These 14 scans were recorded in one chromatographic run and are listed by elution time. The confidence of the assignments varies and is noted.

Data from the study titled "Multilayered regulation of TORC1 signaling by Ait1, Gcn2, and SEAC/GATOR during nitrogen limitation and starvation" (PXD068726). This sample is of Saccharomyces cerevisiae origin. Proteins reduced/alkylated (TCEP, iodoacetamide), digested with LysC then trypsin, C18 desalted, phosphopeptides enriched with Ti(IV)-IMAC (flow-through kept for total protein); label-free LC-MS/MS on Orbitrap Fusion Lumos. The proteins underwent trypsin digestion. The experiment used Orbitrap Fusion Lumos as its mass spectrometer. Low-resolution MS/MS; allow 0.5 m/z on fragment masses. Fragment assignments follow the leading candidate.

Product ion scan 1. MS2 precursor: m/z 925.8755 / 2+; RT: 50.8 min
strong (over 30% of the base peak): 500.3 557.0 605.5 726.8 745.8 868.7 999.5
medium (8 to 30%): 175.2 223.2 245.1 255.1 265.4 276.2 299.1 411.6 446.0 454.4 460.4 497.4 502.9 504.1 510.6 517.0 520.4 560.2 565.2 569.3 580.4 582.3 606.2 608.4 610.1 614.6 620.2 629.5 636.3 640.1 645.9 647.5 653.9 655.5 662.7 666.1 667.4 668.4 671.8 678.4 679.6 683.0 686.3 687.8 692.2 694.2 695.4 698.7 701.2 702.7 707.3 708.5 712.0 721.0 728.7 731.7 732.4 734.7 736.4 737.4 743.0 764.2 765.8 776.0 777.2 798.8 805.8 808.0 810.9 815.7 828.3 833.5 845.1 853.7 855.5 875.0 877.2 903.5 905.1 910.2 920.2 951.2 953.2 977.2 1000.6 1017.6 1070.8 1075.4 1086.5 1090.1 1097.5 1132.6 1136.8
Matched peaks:
175.2  y1 +R
276.2  y2 +T
1097.5  y10
1075.4  b10
999.5  y10-H3PO4
500.3  y10-H3PO4 2+
1000.6  y10-H3PO4 iso1
Proposed sequence: ENNSGDHPGS(ph)GSELNTR, toss-up, 40%; alternatively ENNSGDHPGSGS(ph)ELNTR, long shot, 25%; alternatively ENNS(ph)GDHPGSGSELNTR, long shot, 25%; alternatively ENNSGDHPGSGSELNT(ph)R, long shot, 5%
The doubt is over which residue is modified.
Source protein: Protein ECM21 (ECM21, P38167)

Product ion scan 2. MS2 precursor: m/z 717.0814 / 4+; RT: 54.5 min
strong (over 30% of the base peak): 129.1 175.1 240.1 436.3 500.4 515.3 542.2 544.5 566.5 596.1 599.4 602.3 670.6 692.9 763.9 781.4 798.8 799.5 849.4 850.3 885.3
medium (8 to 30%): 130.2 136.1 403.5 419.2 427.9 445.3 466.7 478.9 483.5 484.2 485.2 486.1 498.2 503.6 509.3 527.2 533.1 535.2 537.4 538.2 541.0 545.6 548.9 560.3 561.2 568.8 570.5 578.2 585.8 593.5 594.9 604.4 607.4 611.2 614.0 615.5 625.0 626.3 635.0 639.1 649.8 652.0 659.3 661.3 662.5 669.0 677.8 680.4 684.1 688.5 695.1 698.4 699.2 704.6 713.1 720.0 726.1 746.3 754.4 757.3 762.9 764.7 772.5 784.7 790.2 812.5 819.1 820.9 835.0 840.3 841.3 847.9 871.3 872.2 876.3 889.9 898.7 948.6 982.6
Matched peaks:
175.1  y1 +R
812.5  y14 2+
542.2  y14 3+
847.9  y15 2+ +A
898.7  y16 2+ +T
599.4  y16 3+
515.3  b4
757.3  b6 +QN
871.3  b7 +N
436.3  b7 2+
500.4  b8 2+ +Q
876.3  b16 2+
544.5  y10-H3PO4 2+
670.6  y12-H3PO4 2+
849.4  y16-H3PO4 2+
240.1  b2-H2O
763.9  b20 3+ or y14-H3PO4 2+
692.9  precursor-H3PO4 4+
Proposed sequence: KEEQQNNQATAGEHDAS(ph)ITRSSLDR, long shot, 35%; alternatively KEEQQNNQATAGEHDASITRSS(ph)LDR, long shot, 30%; alternatively KEEQQNNQATAGEHDASITRS(ph)SLDR, long shot, 20%; alternatively KEEQQNNQATAGEHDASIT(ph)RSSLDR, long shot, 15%
The doubt is over which residue is modified.
Source protein: Serine/threonine-protein kinase YPK1 (YPK1, P12688)

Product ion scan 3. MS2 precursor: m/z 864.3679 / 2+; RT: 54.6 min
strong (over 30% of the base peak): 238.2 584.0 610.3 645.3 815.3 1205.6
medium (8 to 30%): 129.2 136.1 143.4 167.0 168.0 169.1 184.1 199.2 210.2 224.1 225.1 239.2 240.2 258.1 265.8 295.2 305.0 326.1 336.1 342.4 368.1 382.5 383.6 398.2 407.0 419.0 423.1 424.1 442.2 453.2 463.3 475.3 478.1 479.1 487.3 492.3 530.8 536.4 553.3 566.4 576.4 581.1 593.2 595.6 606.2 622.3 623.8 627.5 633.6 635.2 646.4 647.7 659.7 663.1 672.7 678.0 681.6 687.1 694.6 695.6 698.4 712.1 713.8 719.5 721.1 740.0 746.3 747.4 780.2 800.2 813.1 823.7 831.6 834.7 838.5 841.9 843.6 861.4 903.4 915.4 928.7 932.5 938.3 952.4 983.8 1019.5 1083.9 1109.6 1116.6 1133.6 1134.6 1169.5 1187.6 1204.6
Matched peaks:
305.0  y3 +TGK
645.3  y6 +PNE
746.3  y7 +T
861.4  y8 +D
932.5  y9 +A
1019.5  y10 +S
1133.6  y11 +N
1204.6  y12 +A
453.2  b4
258.1  b3-H3PO4
698.4  b8-H3PO4
815.3  precursor-H3PO4 2+
646.4  y6 iso1
1134.6  y11 iso1
Proposed sequence: STS(ph)PAANSADTPNETGK, likely, 80%; alternatively S(ph)TSPAANSADTPNETGK, long shot, 15%; alternatively ST(ph)SPAANSADTPNETGK, long shot, 5%
The doubt is over which residue is modified.
Source protein: Actin-related protein 4 (ARP4, P80428)

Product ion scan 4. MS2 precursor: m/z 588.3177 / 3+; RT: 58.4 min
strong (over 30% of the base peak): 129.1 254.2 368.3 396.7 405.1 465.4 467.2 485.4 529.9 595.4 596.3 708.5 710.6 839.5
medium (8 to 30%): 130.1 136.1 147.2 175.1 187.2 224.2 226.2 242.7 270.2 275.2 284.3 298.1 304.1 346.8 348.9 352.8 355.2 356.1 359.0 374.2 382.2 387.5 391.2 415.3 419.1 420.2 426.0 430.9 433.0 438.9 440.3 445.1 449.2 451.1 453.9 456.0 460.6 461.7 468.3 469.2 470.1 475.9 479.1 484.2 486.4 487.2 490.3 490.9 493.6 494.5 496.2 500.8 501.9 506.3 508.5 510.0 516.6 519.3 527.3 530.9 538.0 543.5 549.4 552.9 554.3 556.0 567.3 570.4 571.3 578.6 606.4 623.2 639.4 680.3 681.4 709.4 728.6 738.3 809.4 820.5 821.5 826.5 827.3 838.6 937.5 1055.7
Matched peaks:
147.2  y1 +K
275.2  y2 +K
485.4  y4 +PI
826.5  y7 +SSS(ph)
254.2  b2 +RP
368.3  b3 +N
467.2  b4 +V
595.4  b5 +Q
708.5  b6 +L
937.5  b8 +TQ
226.2  a2
129.1  a1 or y1-H2O
486.4  y4 iso1
596.3  b5 iso1
709.4  b6 iso1
Proposed sequence: RPNVQLTQSSS(ph)PIKK, very likely, 85%; alternatively RPNVQLTQSS(ph)SPIKK, long shot, 5%
The doubt is over which residue is modified.
Monoisotopic mass: 1761.9138 Da | Source protein: Chromosomal passenger complex protein BIR1 (BIR1, P47134)

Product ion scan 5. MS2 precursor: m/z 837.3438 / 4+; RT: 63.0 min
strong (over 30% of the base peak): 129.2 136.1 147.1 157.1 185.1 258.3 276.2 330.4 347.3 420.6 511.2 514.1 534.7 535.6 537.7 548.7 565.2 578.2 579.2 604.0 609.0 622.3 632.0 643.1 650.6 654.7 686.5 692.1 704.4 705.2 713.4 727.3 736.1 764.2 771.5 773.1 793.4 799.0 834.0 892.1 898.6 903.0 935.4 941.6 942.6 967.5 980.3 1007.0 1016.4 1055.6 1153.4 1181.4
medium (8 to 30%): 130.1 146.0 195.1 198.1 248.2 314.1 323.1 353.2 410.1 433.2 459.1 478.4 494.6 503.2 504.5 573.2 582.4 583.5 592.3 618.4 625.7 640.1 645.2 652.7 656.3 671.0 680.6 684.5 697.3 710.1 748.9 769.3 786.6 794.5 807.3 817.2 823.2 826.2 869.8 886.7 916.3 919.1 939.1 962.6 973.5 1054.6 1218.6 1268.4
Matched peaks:
147.1  y1 +K
276.2  y2 +E
347.3  y3 +A
650.6  y6 +DST
807.3  y14 2+
185.1  b2 +AL
314.1  b3 +E
643.1  b6 +NNT
1268.4  b11
129.2  y1-H2O
410.1  b4-H2O
898.6  b16-H3PO4 2+
1218.6  b21-H2O 2+
157.1  a2
Proposed sequence: ALENNTNMHDQVS(ph)QAC(cam)SDSDRDQDSTAEK, very likely, 85%; alternatively ALENNTNMHDQVSQAC(cam)S(ph)DSDRDQDSTAEK, long shot, 5%
The doubt is over which residue is modified.
Monoisotopic mass: 3345.3147 Da | Source protein: Silent chromatin protein ESC1 (ESC1, Q03661)

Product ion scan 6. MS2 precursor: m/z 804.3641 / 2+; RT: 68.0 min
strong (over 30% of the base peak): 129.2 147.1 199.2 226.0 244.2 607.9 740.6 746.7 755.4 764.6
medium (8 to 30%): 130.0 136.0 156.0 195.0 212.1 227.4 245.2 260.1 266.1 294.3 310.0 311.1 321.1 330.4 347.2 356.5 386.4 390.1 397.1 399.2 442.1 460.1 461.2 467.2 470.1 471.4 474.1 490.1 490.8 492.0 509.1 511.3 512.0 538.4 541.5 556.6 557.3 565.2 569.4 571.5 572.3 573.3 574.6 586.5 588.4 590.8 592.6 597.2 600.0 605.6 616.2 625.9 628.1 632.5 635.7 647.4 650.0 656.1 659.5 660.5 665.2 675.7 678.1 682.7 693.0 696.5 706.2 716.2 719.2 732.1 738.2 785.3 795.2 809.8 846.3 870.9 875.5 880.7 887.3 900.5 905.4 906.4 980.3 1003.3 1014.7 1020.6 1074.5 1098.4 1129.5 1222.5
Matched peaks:
147.1  y1 +K
260.1  y2 +L
347.2  y3 +S
244.2  b2 +RS
1003.3  b8
226.0  b2-H2O
905.4  b8-H3PO4
1129.5  b10-H2O
129.2  a1
755.4  precursor-H3PO4 2+
795.2  precursor-H2O 2+
136.0  imm(Y)
906.4  b8-H3PO4 iso1
Proposed sequence: RSSNYS(ph)LDGSNSLK, likely, 65%; alternatively RSS(ph)NYSLDGSNSLK, long shot, 10%; alternatively RS(ph)SNYSLDGSNSLK, long shot, 10%; alternatively RSSNY(ph)SLDGSNSLK, long shot, 5%
The doubt is over which residue is modified.
Source protein: Protein phosphatase type 2A regulatory subunit RTS3 (RTS3, P53289)

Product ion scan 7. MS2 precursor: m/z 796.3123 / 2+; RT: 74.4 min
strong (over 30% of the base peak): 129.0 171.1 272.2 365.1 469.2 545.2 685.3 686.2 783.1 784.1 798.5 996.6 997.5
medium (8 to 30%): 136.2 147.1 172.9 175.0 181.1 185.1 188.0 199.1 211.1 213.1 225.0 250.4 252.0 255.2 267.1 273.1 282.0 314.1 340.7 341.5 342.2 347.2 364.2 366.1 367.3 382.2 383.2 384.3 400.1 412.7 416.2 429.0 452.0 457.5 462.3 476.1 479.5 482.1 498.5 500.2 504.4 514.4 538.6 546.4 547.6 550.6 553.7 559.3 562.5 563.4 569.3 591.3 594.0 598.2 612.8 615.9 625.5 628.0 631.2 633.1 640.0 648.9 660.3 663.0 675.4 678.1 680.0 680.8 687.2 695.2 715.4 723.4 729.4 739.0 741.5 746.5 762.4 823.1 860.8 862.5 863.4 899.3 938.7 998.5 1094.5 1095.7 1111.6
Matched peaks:
175.0  y1 +R
272.2  y2 +P
783.1  y6
1094.5  y9 +PTI
383.2  b3 +QSS(ph)
255.2  y2-NH3
469.2  y4-H3PO4
685.3  y6-H3PO4
996.6  y9-H3PO4
1111.6  y10-H3PO4
199.1  b2-NH3
365.1  b3-H2O
400.1  b4-H3PO4
188.0  a2
598.2  b6-H3PO4 or y5-H3PO4
678.1  b6-H2O or y5-H2O
798.5  y7-H3PO4 or b8-H3PO4
686.2  y6-H3PO4 iso1
Proposed sequence: QSS(ph)DPTISEQS(ph)PR, likely, 70%; alternatively QS(ph)SDPTISEQS(ph)PR, long shot, 20%
The doubt is over which residue is modified.
Source protein: Serine/threonine-protein kinase AKL1 (AKL1, P38080)

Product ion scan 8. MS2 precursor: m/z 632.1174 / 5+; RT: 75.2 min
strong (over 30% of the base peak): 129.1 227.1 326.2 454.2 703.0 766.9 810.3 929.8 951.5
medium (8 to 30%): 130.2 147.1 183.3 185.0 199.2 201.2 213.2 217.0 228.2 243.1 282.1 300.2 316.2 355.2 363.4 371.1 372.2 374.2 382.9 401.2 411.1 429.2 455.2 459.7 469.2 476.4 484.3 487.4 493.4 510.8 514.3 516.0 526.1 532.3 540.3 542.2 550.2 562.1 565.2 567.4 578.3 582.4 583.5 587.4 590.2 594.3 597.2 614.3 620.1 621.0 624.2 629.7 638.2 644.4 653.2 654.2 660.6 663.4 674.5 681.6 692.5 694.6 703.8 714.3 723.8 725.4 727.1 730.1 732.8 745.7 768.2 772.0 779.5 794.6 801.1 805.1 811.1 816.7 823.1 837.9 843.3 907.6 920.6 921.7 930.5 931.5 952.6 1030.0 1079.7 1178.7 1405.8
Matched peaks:
147.1  y1 +K
374.2  y3 +NL
487.4  y4 +I
725.4  y6 +TH
951.5  y8 +PE
1079.7  y9 +K
1178.7  y10 +V
703.0  y12 2+ +PE
766.9  y13 2+ +K
816.7  y14 2+ +V
929.8  y16 2+ +PE
810.3  y21 3+
843.3  b7
129.1  y1-H2O
243.1  y2-NH3
714.3  b13-H3PO4 2+
952.6  y8 iso1
Proposed sequence: MS(ph)DSEVNQEAKPEVKPEVKPETHINLK, very likely, 90%; alternatively MSDS(ph)EVNQEAKPEVKPEVKPETHINLK, long shot, 5%
The doubt is over which residue is modified.
Monoisotopic mass: 3155.5210 Da | Source protein: Ubiquitin-like protein SMT3 (SMT3, Q12306)

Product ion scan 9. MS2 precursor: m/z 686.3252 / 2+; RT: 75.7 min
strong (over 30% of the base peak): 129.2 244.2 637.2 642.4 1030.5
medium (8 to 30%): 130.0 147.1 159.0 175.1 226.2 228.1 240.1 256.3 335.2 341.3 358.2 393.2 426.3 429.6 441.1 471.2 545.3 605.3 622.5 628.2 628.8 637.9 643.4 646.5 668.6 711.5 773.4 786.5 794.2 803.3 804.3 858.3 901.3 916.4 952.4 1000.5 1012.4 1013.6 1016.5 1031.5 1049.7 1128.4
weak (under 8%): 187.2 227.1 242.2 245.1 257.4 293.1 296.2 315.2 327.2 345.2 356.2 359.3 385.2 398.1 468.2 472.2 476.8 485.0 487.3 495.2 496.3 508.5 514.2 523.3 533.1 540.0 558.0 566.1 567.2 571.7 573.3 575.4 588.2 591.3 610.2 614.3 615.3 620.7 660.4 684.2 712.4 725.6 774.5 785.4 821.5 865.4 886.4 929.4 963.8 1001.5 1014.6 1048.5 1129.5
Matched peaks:
147.1  y1 +K
244.2  y2 +P
358.2  y3 +N
471.2  y4 +L
256.3  b2 +RV
786.5  b6
901.3  b7 +D
1128.4  b9 +LN
226.2  y2-H2O
341.3  y3-NH3
426.3  b4-H3PO4
573.3  b5-H3PO4
916.4  b8-H3PO4
1030.5  b9-H3PO4
129.2  a1
228.1  a2
637.2  precursor-H3PO4 2+
472.2  y4 iso1
1031.5  b9-H3PO4 iso1
1129.5  b9 iso1
Proposed sequence: RVS(ph)TFDDLNPK, toss-up, 55%; alternatively RVST(ph)FDDLNPK, toss-up, 45%
The doubt is over which residue is modified.
Source protein: High-affinity potassium transport protein (TRK1, P12685)

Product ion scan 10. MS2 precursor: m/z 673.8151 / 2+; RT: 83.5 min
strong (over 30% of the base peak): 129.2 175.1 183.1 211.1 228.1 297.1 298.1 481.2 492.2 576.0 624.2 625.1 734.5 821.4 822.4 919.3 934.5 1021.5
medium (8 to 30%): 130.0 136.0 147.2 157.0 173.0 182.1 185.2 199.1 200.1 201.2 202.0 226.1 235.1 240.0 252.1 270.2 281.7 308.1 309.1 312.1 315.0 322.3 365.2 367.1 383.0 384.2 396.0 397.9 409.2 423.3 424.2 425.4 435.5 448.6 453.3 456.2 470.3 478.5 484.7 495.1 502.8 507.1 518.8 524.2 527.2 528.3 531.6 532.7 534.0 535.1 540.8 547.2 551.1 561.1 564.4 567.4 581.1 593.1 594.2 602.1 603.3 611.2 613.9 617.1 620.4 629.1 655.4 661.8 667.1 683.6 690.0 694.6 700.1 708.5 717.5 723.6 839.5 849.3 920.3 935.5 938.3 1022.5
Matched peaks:
175.1  y1 +R
322.3  y2 +F
423.3  y3 +T
919.3  y7
228.1  b2 +LN
315.0  b3 +S
157.0  y1-H2O
492.2  y4-H3PO4
620.4  y5-H3PO4
821.4  y7-H3PO4
934.5  y8-H3PO4
1021.5  y9-H3PO4
211.1  b2-NH3
297.1  b3-H2O
611.2  b6-H2O
625.1  precursor-H3PO4 2+
822.4  y7-H3PO4 iso1
935.5  y8-H3PO4 iso1
1022.5  y9-H3PO4 iso1
Proposed sequence: LNSLSNQS(ph)TFR, likely, 75%; alternatively LNSLSNQST(ph)FR, long shot, 20%
The doubt is over which residue is modified.
Source protein: Protein PAM1 (PAM1, P37304)

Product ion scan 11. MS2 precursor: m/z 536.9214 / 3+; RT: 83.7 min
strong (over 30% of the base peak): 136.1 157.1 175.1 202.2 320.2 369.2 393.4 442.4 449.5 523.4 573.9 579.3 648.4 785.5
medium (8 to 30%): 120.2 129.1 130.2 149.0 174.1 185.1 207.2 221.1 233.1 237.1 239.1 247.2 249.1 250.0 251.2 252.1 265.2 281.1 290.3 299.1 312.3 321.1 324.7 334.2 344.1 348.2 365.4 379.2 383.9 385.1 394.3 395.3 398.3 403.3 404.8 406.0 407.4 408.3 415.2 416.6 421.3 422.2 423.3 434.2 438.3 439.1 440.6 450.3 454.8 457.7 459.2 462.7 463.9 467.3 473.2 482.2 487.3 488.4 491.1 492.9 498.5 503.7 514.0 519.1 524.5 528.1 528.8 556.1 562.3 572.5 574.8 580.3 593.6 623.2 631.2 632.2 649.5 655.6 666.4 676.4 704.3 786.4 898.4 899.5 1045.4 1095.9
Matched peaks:
175.1  y1 +R
312.3  y2 +H
369.2  y3 +G
482.2  y4 +L
579.3  y5 +P
442.4  y7 2+ +HS(ph)
572.5  y9 2+ +FL
704.3  y11 2+ +YT
202.2  b2 +SN
393.4  y7-H3PO4 2+
523.4  y9-H3PO4 2+
573.9  y10-H3PO4 2+
348.2  b3-NH3
174.1  a2
157.1  y1-H2O or y2 2+
185.1  b2-NH3 or y3 2+
120.2  imm(F)
136.1  imm(Y)
580.3  y5 iso1
Proposed sequence: SNYTFLHS(ph)PLGHR, near certain, 99%
Monoisotopic mass: 1607.7246 Da | Source protein: Protein STE5 (STE5, P32917)

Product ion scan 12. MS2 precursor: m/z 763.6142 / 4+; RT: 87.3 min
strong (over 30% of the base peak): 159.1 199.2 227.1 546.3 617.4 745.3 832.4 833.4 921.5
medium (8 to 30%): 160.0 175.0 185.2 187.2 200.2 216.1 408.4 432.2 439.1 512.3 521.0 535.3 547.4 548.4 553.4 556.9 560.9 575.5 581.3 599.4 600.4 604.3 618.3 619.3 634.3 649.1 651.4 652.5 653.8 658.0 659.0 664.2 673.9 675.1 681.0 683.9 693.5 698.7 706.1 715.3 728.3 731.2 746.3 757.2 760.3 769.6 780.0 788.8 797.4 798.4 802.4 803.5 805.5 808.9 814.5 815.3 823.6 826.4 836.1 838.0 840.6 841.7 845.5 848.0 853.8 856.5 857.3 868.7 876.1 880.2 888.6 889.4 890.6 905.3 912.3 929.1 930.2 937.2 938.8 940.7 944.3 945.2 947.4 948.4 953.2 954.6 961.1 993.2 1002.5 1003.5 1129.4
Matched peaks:
175.0  y1 +R
432.2  y4 +GTV
546.3  y5 +N
617.4  y6 +A
745.3  y7 +Q
832.4  y8 +S
1002.5  y10 +GL
227.1  b2 +LL
512.3  b5 +STP
728.3  y7-NH3
581.3  b6-H3PO4
693.5  b13-H3PO4 2+
199.2  a2
618.3  y6 iso1
746.3  y7 iso1
833.4  y8 iso1
1003.5  y10 iso1
Proposed sequence: LLSTPS(ph)PVNRSHNSS(ph)PTNGLSQANGTVR, long shot, 25%; alternatively LLST(ph)PSPVNRSHNSS(ph)PTNGLSQANGTVR, long shot, 20%; alternatively LLSTPS(ph)PVNRSHNS(ph)SPTNGLSQANGTVR, long shot, 10%; alternatively LLST(ph)PSPVNRSHNS(ph)SPTNGLSQANGTVR, long shot, 10%; alternatively something unlisted, long shot, 35%
The doubt is over which residue is modified.

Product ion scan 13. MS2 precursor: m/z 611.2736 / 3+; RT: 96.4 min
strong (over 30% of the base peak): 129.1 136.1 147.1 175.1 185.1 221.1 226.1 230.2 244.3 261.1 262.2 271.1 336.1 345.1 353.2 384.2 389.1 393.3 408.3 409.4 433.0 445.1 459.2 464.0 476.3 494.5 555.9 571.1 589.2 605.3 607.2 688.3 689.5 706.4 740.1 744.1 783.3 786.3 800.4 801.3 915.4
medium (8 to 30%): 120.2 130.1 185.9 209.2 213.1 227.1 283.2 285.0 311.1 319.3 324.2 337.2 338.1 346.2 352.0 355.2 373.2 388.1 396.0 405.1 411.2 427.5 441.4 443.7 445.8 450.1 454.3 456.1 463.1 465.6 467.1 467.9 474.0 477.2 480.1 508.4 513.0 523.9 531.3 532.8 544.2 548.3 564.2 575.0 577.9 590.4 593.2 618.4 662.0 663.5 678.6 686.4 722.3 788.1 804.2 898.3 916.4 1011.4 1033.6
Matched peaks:
147.1  y1 +K
261.1  y2 +N
408.3  y3 +F
686.4  y5 +DY
800.4  y6 +N
915.4  y7 +D
213.1  b2 +VL
804.2  b7
459.2  b8 2+ +L
786.3  b13 2+
129.1  y1-H2O
548.3  b5-H3PO4
706.4  b7-H3PO4
185.1  a2
120.2  imm(F)
136.1  imm(Y)
916.4  y7 iso1
Proposed sequence: VLT(ph)HDGTLDNDYFNK, very likely, 95%
Monoisotopic mass: 1830.7826 Da | Source protein: Target of rapamycin complex 1 subunit TCO89 (TCO89, Q08921)

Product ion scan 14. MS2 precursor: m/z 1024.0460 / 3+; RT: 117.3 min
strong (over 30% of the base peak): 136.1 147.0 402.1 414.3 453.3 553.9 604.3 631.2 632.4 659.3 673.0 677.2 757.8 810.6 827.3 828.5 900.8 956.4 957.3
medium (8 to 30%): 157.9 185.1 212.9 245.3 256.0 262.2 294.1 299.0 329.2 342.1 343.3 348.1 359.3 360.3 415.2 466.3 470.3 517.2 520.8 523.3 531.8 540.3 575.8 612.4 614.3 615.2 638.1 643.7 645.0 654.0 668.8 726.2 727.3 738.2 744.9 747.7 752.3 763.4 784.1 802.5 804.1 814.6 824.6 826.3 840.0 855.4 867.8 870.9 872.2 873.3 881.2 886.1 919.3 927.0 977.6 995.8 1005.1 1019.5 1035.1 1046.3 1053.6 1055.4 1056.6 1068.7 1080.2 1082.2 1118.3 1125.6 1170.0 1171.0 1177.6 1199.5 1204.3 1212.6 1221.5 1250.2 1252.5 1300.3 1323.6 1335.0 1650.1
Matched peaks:
402.1  y3 +LNR
517.2  y4 +D
631.2  y5 +N
827.3  y7 +PV
414.3  y7 2+
956.4  y8 +E
1055.4  y9 +V
804.1  b7
1171.0  b19 2+
1335.0  b22 2+ +VND
136.1  imm(Y)
828.5  y7 iso1
957.3  y8 iso1
Proposed sequence: NNDDDDDDSYDEY(ph)EDDVEPVNDLNR, long shot, 35%; alternatively NNDDDDDDSY(ph)DEYEDDVEPVNDLNR, long shot, 35%; alternatively NNDDDDDDS(ph)YDEYEDDVEPVNDLNR, long shot, 20%
The doubt is over which residue is modified.
Source protein: Probable lipase MIL1 (MIL1, P43564)